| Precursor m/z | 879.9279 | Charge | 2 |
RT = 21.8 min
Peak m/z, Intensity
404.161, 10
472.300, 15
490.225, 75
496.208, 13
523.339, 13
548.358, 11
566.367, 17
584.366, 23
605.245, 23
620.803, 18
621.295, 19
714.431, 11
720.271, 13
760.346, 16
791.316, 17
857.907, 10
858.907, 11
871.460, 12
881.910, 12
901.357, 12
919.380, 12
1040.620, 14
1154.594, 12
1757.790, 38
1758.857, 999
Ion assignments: y4 at 490.23, y5 at 605.25, b5 at 584.37, b5-H2O at 566.37, y7 at 791.32, y6 at 720.27, y8 at 919.38, y8-H2O at 901.36, b10 at 1154.59
Putative IDs:
1. KIQTLQQQADDAEDR: fairly high
Modifications: none
Chemical formula: C71H119N23O29
Share of listed intensity explained: 14%
Residues the ladder does not order: K1-L5, A12-R15

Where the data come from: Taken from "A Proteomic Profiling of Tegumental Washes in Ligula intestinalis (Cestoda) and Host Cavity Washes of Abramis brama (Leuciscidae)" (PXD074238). Proteins were cut into peptides with trypsin. What were the spectra measured on? timsTOF Pro.